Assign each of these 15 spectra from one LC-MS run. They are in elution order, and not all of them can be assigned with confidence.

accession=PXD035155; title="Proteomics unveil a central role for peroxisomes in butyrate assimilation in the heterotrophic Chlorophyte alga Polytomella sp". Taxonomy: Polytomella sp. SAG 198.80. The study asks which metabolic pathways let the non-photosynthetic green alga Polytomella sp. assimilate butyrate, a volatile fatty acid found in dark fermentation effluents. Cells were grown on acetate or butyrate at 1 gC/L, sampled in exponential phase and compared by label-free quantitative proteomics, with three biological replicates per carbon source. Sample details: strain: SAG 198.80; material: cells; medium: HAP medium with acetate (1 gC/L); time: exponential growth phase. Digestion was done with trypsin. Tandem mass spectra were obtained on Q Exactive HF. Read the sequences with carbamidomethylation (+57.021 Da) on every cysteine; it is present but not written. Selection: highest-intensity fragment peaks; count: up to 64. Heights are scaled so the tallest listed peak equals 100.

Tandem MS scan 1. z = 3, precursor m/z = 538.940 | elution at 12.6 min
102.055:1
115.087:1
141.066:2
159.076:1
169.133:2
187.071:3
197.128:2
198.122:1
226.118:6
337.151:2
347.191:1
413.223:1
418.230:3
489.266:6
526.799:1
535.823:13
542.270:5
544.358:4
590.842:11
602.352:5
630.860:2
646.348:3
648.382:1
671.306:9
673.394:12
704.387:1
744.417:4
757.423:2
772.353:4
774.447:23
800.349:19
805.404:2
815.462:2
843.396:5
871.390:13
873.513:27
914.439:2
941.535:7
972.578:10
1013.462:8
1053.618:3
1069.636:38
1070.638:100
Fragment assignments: {"102.055": "imm E", "347.191": "y3", "413.223": "b3", "418.230": "y4", "489.266": "y5", "542.270": "b4", "602.352": "y6", "671.306": "b5", "673.394": "y7", "744.417": "y8", "772.353": "a6", "800.349": "b6", "815.462": "y9", "843.396": "a7", "871.390": "b7", "1013.462": "b9"}
Proposed sequence: RQQEEEAAAIAAAEK
Match confidence: 99%
Lower-ranked matches: none
Cleavages seen: 10 of 14

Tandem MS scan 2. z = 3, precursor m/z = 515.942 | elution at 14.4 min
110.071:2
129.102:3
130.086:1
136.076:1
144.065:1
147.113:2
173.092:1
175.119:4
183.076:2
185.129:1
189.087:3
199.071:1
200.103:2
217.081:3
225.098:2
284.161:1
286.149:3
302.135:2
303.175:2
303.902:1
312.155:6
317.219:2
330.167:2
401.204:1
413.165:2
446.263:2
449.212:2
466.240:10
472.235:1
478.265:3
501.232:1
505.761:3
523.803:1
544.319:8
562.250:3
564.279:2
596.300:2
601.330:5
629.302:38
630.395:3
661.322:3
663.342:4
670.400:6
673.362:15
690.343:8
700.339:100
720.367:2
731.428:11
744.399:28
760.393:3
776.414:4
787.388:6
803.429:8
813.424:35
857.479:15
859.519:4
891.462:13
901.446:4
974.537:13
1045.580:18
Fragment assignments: {"129.102": "y1-H2O", "130.086": "y1-NH3", "147.113": "y1", "183.076": "b2-NH3", "200.103": "b2", "317.219": "y3", "446.263": "y4", "501.232": "b5", "731.428": "y7", "859.519": "y8", "974.537": "y9", "1045.580": "y10"}
Proposed sequence: AQSDVADKTIAEGIK
Match confidence: 90%
Lower-ranked matches: none
Cleavages seen: 8 of 14
Probably mixed in: DTIAYYQR (2+), giving y1 175.119, b2 217.081, y2 303.175, b3 330.167, b4 401.204, y3 466.240, y4 629.302, y5 700.339, y6 813.424

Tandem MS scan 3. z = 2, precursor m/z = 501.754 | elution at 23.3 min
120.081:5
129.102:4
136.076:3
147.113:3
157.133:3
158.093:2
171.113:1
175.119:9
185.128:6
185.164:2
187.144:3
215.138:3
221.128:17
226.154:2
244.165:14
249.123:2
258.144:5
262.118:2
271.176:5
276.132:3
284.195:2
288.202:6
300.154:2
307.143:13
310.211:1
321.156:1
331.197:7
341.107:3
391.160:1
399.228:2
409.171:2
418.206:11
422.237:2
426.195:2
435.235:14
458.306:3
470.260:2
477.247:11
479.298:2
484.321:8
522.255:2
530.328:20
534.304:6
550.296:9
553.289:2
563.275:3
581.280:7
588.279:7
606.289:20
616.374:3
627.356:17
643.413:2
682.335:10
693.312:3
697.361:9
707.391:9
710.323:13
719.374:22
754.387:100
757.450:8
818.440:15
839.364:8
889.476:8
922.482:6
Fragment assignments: {"120.081": "imm F", "136.076": "imm Y", "158.093": "y1-NH3", "175.119": "y1", "221.128": "a2", "249.123": "b2", "321.156": "y2-NH3", "418.206": "y3-NH3", "435.235": "y3", "534.304": "y4", "697.361": "y5", "754.387": "y6"}
Proposed sequence: TFGYVPYR
Match confidence: 90%
Lower-ranked matches: none
Cleavages seen: 5 of 7

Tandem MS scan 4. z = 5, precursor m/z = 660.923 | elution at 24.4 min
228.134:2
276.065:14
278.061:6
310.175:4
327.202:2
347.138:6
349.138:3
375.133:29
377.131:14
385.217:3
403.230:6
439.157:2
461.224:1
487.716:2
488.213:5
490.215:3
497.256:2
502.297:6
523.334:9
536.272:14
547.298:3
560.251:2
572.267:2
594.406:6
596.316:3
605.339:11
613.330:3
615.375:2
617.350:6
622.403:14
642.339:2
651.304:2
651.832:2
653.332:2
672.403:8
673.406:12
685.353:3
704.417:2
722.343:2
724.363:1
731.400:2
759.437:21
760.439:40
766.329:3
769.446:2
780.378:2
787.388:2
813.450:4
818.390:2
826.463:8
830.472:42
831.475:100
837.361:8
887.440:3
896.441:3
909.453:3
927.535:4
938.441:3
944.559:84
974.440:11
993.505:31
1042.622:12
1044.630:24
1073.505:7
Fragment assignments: {"310.175": "y2", "385.217": "b7++", "487.716": "y8++", "523.334": "b5", "536.272": "y4", "622.403": "b6", "651.304": "y5", "766.329": "y6", "769.446": "b7", "826.463": "b8", "837.361": "y7", "974.440": "y8", "1073.505": "y9"}
Proposed sequence: VRPIGVM[+15.9949]GM[+15.9949]LDQGEGDDKLIAVHADDPEYK
Match confidence: 90%
Lower-ranked matches: none
Cleavages seen: 11 of 29

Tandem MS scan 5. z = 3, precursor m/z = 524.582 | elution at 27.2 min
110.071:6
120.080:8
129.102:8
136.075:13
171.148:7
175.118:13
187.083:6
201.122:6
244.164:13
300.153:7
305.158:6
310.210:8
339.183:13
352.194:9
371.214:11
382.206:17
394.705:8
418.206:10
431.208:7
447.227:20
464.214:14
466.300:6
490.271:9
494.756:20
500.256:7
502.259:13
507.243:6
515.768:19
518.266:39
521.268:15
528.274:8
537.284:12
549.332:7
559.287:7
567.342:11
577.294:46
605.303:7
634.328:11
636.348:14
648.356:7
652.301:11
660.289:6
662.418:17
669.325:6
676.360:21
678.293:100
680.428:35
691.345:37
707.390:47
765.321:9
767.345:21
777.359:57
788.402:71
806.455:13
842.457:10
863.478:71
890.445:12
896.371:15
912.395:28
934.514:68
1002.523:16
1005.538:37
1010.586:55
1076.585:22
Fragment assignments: {"129.102": "y1-H2O", "136.075": "imm Y", "244.164": "y2", "464.214": "b4", "521.268": "y4", "559.287": "b5-H2O", "577.294": "b5", "652.301": "y5", "676.360": "b6", "767.345": "y6", "896.371": "y7"}
Proposed sequence: KGYDLVEDMYNPK
Match confidence: 90%
Lower-ranked matches: none
Cleavages seen: 7 of 12

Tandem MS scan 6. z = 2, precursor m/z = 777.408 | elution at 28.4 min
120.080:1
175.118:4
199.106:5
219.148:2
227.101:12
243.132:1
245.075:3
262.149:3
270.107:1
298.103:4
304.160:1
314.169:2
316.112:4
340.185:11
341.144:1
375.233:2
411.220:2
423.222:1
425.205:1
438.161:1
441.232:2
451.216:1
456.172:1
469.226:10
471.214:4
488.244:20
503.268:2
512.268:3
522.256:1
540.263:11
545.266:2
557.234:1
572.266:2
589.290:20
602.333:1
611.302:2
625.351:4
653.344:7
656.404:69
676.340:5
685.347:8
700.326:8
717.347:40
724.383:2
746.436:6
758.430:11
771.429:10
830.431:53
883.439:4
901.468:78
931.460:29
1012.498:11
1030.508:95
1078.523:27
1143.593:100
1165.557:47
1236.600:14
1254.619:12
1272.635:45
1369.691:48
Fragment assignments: {"175.118": "y1", "199.106": "internal TP", "227.101": "internal PE", "243.132": "internal EL", "304.160": "y2", "314.169": "internal LEA", "340.185": "internal PEL", "411.220": "b4", "469.226": "internal PELE", "471.214": "y4-NH3", "488.244": "y4", "540.263": "internal PELEA", "572.266": "y5-NH3", "589.290": "y5", "625.351": "a6", "653.344": "b6", "676.340": "y12-H2O++", "685.347": "y12++", "700.326": "y6-NH3", "717.347": "y6", "724.383": "b7", "830.431": "y7", "901.468": "y8", "1012.498": "y9-H2O", "1030.508": "y9", "1143.593": "y10", "1254.619": "y11-H2O", "1272.635": "y11", "1369.691": "y12"}
Proposed sequence: IAPELEALQTPSER
Match confidence: 99%
Lower-ranked matches: none
Cleavages seen: 11 of 13

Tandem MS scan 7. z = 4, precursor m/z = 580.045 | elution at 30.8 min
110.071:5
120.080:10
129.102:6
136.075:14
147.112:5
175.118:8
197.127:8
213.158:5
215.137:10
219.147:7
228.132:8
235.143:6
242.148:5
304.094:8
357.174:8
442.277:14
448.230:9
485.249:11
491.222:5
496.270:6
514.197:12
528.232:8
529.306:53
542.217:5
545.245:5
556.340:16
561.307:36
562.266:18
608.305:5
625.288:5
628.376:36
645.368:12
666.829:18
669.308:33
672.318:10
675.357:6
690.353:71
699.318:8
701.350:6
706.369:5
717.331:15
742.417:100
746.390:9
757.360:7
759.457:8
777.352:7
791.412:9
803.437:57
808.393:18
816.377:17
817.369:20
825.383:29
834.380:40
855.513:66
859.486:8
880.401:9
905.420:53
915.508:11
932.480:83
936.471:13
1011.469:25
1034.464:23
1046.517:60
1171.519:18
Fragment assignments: {"110.071": "imm H", "175.118": "y1", "215.137": "a2", "545.245": "y4-NH3", "562.266": "y4", "777.352": "y6", "816.377": "y7-H2O", "817.369": "y7-NH3", "825.383": "y14++", "834.380": "y7", "905.420": "y8", "1034.464": "y9", "1171.519": "y10"}
Proposed sequence: ELALQIHEVLHEAGSQCQVR
Match confidence: 90%
Lower-ranked matches: none
Cleavages seen: 8 of 19

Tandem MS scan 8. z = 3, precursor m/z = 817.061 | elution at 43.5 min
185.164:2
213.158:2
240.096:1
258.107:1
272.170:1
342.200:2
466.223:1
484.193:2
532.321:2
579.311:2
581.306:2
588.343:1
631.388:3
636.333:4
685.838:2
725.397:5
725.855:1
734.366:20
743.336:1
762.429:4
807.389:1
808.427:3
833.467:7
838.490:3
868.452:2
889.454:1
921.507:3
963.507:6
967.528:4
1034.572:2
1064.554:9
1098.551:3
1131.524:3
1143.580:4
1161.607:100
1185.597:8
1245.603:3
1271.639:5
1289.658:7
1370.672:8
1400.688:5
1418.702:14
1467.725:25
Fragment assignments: {"484.193": "b5-H2O", "588.343": "y5", "685.838": "y13++", "725.397": "y6", "725.855": "y14-NH3++", "734.366": "y14++", "807.389": "y15-NH3++", "838.490": "y7", "967.528": "y8", "1098.551": "y9", "1185.597": "y10", "1370.672": "y13", "1467.725": "y14"}
Proposed sequence: EGVDTVFAYPGGASMEIHQALTR
Match confidence: 90%
Lower-ranked matches: none
Cleavages seen: 8 of 22

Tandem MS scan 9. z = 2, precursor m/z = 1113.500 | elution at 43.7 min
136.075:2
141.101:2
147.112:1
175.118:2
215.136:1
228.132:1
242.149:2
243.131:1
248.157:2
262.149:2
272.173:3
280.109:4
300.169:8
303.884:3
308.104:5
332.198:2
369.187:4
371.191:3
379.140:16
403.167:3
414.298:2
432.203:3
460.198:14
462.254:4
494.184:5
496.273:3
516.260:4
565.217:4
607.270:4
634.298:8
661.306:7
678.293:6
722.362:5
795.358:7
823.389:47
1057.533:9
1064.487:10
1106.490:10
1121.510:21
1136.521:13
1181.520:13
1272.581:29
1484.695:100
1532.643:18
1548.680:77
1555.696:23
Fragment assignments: {"147.112": "y1", "248.157": "y2", "272.173": "a2", "300.169": "b2", "379.140": "internal CFA", "432.203": "a3", "460.198": "b3", "462.254": "y4", "494.184": "internal WCF", "565.217": "internal WCFA", "607.270": "b4", "678.293": "b5", "722.362": "y6", "1057.533": "y10-CH4SO", "1064.487": "y9", "1121.510": "y10", "1484.695": "y14-CH4SO", "1548.680": "y14"}
Proposed sequence: IWCFAPDTNGPNMM[+15.9949]IDVTK
Match confidence: 80%
Lower-ranked matches: IWCFAPDTNGPNM[+15.9949]MIDVTK 10%

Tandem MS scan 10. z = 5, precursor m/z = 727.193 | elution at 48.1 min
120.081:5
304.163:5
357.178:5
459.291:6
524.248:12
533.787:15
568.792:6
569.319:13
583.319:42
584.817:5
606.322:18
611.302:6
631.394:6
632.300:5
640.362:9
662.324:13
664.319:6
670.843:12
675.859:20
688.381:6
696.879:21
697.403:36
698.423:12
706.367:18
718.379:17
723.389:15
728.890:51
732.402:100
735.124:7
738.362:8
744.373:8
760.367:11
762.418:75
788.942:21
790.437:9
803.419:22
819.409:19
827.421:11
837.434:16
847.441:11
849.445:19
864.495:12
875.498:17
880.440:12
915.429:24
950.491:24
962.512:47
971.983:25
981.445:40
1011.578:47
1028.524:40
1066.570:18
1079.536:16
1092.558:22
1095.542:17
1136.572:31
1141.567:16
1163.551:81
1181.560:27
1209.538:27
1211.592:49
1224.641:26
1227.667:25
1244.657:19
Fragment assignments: {"120.081": "imm F", "459.291": "y4", "533.787": "b9++", "583.319": "b10++", "606.322": "y5", "696.879": "b12++", "718.379": "y13++", "723.389": "b13-H2O++", "732.402": "b13++", "762.418": "y7", "788.942": "b14++", "875.498": "y8", "1028.524": "y19++", "1066.570": "b9"}
Proposed sequence: SKIPEHVFQVINALPTSTHPMTQLSIGVM[+15.9949]ALQK
Match confidence: 90%
Lower-ranked matches: none
Cleavages seen: 10 of 32

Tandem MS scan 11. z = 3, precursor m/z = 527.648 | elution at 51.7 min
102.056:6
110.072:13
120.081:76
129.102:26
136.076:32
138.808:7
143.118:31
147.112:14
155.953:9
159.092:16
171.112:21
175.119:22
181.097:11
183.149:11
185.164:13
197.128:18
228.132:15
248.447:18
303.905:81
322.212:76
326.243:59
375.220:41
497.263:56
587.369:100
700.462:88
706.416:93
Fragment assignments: {"102.056": "imm E", "129.102": "y1-H2O", "143.118": "a2", "147.112": "y1", "171.112": "b2", "228.132": "b3", "326.243": "internal LLV", "375.220": "y3", "497.263": "b6", "587.369": "y5", "700.462": "y6"}
Proposed sequence: AVGAPTEAALLVLVEK
Match confidence: 90%
Lower-ranked matches: none
Cleavages seen: 7 of 15

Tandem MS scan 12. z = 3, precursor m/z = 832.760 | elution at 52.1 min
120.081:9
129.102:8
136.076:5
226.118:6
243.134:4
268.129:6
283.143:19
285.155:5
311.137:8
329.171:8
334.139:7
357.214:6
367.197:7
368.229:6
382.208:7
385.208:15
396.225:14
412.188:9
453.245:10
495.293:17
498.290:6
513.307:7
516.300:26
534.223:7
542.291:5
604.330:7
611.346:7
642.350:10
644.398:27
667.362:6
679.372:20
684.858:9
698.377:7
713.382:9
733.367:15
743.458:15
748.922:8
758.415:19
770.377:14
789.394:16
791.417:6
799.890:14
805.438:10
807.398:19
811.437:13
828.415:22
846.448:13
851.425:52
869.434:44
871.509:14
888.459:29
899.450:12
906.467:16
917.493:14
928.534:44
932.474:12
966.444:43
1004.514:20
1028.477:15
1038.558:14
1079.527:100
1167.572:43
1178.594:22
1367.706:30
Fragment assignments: {"120.081": "imm F", "136.076": "imm Y", "283.143": "a2", "285.155": "internal GGAV", "311.137": "b2", "334.139": "internal FAD", "412.188": "b3", "495.293": "internal PQGLV", "498.290": "y5-H2O", "516.300": "y5", "644.398": "y6", "743.458": "y7", "789.394": "b7-H2O", "807.398": "b7", "871.509": "y9", "888.459": "b8-H2O", "906.467": "b8", "928.534": "y10"}
Proposed sequence: FYTPQGLVFADAEEGGAVKPSTVL
Match confidence: 90%
Lower-ranked matches: none
Cleavages seen: 9 of 23
Probably mixed in: AAIELYSALESAVEAK (2+), giving b4 385.208, y6 604.330, y7 733.367, y8 846.448, y9 917.493, y10 1004.514

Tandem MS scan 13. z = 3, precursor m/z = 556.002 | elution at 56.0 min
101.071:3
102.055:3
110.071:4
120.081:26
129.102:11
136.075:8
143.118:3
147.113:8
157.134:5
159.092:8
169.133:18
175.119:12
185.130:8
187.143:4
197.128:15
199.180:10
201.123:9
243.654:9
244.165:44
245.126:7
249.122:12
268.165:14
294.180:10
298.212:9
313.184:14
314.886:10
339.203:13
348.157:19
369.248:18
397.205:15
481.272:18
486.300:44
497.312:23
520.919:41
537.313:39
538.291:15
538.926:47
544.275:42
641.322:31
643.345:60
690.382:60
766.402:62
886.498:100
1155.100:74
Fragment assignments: {"101.071": "imm Q", "102.055": "imm E", "120.081": "imm F", "129.102": "y1-H2O", "147.113": "y1", "157.134": "a2", "185.130": "b2", "244.165": "y2", "268.165": "internal AVP", "298.212": "internal LAL", "313.184": "b3", "348.157": "internal AEF", "369.248": "internal LALA", "397.205": "internal PVAE", "497.312": "b5", "544.275": "internal PVAEF", "643.345": "internal PVAEFV", "690.382": "y6", "886.498": "y8"}
Proposed sequence: IAQLALAVPVAEFVPK
Match confidence: 90%
Lower-ranked matches: none
Cleavages seen: 7 of 15

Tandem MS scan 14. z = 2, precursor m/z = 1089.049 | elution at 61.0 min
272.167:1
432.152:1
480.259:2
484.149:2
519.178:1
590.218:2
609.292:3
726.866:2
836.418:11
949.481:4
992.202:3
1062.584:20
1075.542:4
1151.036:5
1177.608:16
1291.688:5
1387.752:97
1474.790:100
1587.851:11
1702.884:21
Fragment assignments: {"432.152": "internal MGQD", "590.218": "b6", "609.292": "y5", "836.418": "y7", "1062.584": "y9", "1177.608": "y10", "1387.752": "y12", "1474.790": "y13", "1587.851": "y14", "1702.884": "y15"}
Proposed sequence: ASMGQDISPIDLINIESFAR
Match confidence: 90%
Lower-ranked matches: none
Cleavages seen: 8 of 19

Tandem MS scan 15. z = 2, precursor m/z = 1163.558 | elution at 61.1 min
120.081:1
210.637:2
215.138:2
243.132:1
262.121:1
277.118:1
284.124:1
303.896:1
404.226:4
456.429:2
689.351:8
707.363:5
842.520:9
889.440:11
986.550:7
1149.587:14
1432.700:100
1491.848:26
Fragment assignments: {"120.081": "imm F", "215.138": "a2", "243.132": "b2", "277.118": "internal FE", "284.124": "internal PAD", "404.226": "y3", "689.351": "y6", "889.440": "y8", "1149.587": "y10", "1432.700": "y13"}
Proposed sequence: ELFENNFPADFIAEGLDQTR
Match confidence: 90%
Lower-ranked matches: none
Cleavages seen: 6 of 19